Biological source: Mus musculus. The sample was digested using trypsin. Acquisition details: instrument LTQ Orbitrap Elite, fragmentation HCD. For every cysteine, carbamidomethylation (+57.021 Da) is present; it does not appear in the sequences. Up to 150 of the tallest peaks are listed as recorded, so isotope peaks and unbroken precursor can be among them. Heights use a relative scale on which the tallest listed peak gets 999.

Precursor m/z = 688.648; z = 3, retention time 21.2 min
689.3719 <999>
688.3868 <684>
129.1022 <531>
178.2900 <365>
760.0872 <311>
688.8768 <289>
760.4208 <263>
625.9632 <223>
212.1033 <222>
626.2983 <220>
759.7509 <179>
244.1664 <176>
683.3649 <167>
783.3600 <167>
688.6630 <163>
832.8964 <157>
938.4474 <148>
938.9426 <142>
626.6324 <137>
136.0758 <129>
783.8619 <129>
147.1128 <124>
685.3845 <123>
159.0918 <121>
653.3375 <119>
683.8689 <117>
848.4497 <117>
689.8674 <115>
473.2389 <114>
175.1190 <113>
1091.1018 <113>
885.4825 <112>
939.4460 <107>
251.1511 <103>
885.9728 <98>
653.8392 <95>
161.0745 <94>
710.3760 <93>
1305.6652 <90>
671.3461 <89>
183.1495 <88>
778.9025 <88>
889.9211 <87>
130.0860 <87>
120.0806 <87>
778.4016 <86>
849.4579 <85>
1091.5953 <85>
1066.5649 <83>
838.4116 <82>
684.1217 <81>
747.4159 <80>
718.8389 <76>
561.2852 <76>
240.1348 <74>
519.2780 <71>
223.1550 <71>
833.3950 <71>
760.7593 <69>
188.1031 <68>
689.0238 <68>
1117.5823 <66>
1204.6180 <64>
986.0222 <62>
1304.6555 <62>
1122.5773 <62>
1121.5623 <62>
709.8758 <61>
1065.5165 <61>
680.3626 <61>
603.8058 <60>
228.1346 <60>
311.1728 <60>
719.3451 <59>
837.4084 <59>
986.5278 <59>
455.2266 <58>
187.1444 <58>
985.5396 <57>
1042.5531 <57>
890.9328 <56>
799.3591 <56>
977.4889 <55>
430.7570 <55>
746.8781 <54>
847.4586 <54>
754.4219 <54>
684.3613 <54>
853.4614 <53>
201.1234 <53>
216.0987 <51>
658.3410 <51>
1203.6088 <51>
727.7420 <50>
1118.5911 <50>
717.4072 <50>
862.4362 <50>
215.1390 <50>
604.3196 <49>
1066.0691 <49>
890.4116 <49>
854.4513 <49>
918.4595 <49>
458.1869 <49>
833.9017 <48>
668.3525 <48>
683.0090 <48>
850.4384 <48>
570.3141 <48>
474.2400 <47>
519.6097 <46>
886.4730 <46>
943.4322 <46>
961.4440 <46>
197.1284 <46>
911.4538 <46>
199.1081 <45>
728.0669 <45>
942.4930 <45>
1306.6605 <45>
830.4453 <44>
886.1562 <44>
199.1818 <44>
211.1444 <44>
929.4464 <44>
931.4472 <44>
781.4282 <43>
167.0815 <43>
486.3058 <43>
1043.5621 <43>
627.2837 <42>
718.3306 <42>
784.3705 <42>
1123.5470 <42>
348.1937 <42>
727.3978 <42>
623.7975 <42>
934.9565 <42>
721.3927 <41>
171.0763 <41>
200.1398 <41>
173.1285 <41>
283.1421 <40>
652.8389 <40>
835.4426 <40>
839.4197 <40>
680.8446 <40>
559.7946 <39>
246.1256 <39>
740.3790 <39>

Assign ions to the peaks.
147.11 -> y1 +K, 244.17 -> y2 +P, 685.38 -> y6, 848.45 -> y7 +Y, 1121.56 -> y9 +SW, 561.29 -> y9²⁺, 718.84 -> y12²⁺ +DAE, 783.36 -> y13²⁺ +E, 832.90 -> y14²⁺ +V, 889.92 -> y15²⁺ +N, 938.45 -> y16²⁺ +P, 625.96 -> y16³⁺, 129.10 -> y1-H2O, 130.09 -> y1-NH3, 668.35 -> y6-NH3, 929.45 -> y16-H2O²⁺, 161.07 -> a2, 311.17 -> internal PNV, 136.08 -> Imm-Y, 159.09 -> Imm-W, 626.30 -> y16³⁺ M+1, 626.63 -> y16³⁺ M+2, 719.35 -> y12²⁺ M+1, 783.86 -> y13²⁺ M+1, 784.37 -> y13²⁺ M+2, 833.40 -> y14²⁺ M+1, 833.90 -> y14²⁺ M+2, 849.46 -> y7 M+1, 938.94 -> y16²⁺ M+1, 939.45 -> y16²⁺ M+2

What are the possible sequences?
GMPNVEDAESWYGRPMPK (99%)